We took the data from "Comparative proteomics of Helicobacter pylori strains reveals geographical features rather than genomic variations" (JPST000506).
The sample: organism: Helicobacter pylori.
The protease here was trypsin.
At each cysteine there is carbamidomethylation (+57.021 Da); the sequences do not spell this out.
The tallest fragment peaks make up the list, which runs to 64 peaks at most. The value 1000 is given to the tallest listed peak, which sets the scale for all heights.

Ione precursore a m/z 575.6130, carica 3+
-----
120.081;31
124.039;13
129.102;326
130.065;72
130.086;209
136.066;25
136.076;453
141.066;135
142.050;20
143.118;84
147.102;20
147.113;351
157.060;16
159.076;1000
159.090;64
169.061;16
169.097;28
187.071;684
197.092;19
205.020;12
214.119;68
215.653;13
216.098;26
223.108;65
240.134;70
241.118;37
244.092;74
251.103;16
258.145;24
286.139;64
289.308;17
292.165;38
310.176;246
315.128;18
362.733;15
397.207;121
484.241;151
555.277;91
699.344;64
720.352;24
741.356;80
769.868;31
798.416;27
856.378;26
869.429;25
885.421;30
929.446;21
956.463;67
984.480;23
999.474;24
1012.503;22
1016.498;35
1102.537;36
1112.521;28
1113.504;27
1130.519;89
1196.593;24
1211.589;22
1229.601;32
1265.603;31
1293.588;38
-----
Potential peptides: {"DAVNEALRDWASSYK": "99%"}
Modified residues: none; Elemental formula: C75H113N21O26; Precursor mass error: +0.4 ppm; Bond coverage: 10 of 14; Protein match: Tryptophan synthase beta chain (trpB, P56142); Organism: Helicobacter pylori; Precursor neutral mass: 1723.817 Da
Fragment assignments:
-----
120.081;31 [?]
124.039;13 [?]
129.102;326 [y1-H2O]
130.065;72 [?]
130.086;209 [y1-NH3]
136.066;25 [?]
136.076;453 [imm(Y)]
141.066;135 [?]
142.050;20 [?]
143.118;84 [?]
147.102;20 [?]
147.113;351 [y1]
157.060;16 [?]
159.076;1000 [a2]
159.090;64 [imm(W)]
169.061;16 [b2-H2O]
169.097;28 [?]
187.071;684 [b2]
197.092;19 [?]
205.020;12 [?]
214.119;68 [int VN]
215.653;13 [?]
216.098;26 [int NE-CO]
223.108;65 [int SY-CO]
240.134;70 [?]
241.118;37 [?]
244.092;74 [int NE]
251.103;16 [int SY]
258.145;24 [a3]
286.139;64 [b3]
289.308;17 [?]
292.165;38 [y2-H2O]
310.176;246 [y2]
315.128;18 [int NEA]
362.733;15 [?]
397.207;121 [y3]
484.241;151 [y4]
555.277;91 [y5]
699.344;64 [?]
720.352;24 [y12++]
741.356;80 [y6]
769.868;31 [?]
798.416;27 [?]
856.378;26 [y7]
869.429;25 [?]
885.421;30 [?]
929.446;21 [?]
956.463;67 [?]
984.480;23 [b9]
999.474;24 [?]
1012.503;22 [?]
1016.498;35 [?]
1102.537;36 [?]
1112.521;28 [?]
1113.504;27 [?]
1130.519;89 [?]
1196.593;24 [y10]
1211.589;22 [?]
1229.601;32 [?]
1265.603;31 [?]
1293.588;38 [?]
-----